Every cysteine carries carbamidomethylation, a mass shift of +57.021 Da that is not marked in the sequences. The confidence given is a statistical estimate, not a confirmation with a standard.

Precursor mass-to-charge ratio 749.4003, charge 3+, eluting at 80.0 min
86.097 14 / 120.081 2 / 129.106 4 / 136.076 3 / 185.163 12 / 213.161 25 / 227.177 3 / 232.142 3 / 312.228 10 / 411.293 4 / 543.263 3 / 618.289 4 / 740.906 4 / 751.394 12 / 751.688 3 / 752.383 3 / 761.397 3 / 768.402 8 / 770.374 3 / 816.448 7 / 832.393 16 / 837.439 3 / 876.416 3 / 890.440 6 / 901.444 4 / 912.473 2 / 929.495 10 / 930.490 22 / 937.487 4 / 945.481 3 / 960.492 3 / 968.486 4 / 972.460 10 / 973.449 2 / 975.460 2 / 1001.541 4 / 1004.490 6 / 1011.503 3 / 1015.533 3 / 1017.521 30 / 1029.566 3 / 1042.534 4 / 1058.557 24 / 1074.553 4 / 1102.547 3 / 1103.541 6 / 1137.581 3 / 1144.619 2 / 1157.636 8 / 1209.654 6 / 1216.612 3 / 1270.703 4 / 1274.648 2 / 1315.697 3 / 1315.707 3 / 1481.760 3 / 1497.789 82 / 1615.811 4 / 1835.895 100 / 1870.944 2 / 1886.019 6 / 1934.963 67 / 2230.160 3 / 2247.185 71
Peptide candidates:
  VLVVGYDNIEAIKPM[Oxidation]LQDGR [0.90]
Molecular formula: C99H164N26O31S; Backbone bonds with an ion: 8 of 19; Measured neutral mass: 2245.179 Da
Peak identities:
imm. L/I: 86.10
imm. Y: 136.08
a2: 185.16
b2: 213.16
y2: 232.14
b3: 312.23
b4: 411.29
y7-CH4SO: 768.40
y7: 832.39
y8: 960.49
y18++: 1017.52
y10: 1144.62
y11-CH4SO: 1209.65
y14: 1615.81
y16: 1835.90
y17: 1934.96

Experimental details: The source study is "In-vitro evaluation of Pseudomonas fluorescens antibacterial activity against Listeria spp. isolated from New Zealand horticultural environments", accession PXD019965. Sample species: Pseudomonas fluorescens. Cultures grown 24 h in BHI broth, pelleted; whole-cell lysates urea-denatured, cysteines alkylated with iodoacetamide, trypsin digested; nanoLC-MS/MS on TripleTOF 6600 with information-dependent acquisition, ProteinPilot search against UniProt P. fluorescens. Conditions of this sample: material: cells; medium: BHI broth; time: 24 h growth; extract: whole-cell lysate, tryptic digest. Proteins were cut into peptides with trypsin. The data come from TripleTOF 6600.